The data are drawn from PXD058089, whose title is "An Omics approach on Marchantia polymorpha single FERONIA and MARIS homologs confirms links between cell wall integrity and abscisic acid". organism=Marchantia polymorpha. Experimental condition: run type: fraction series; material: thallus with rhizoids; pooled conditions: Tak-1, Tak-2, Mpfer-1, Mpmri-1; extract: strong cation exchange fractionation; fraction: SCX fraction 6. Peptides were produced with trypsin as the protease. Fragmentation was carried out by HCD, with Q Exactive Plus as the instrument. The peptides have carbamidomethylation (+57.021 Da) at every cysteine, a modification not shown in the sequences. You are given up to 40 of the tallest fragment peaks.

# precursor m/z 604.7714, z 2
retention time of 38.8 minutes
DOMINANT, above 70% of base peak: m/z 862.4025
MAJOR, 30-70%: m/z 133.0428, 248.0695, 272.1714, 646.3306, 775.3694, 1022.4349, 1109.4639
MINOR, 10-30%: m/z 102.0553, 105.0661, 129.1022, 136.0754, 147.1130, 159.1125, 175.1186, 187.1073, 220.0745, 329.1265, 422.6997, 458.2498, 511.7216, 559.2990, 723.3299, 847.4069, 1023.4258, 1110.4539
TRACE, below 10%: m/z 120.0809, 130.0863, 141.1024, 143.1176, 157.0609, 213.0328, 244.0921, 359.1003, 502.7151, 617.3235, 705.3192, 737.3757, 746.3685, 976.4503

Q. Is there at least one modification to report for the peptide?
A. Negative.

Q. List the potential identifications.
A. VSCSESTWPR
Conf.: high

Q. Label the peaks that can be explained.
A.
y1: 175.1186
y2: 272.1714
y3: 458.2498
y4: 559.2990
y5: 646.3306
y6: 775.3694
y7: 862.4025
y8: 1022.4349
y8++: 511.7216
y9: 1109.4639
b2: 187.1073
y7-H2O++: 422.6997
y8-H2O++: 502.7151
b3-H2O: 329.1265
a2: 159.1125
internal SC-CO: 220.0745
internal SC: 248.0695
immonium E: 102.0553
immonium C(cam): 133.0428
Likely co-fragmented peptide: KTQDSYLETENQVEK/3 at m/z 604.63, with y1 147.1130, y5 617.3235, b6 723.3299, y6 746.3685, y8 976.4503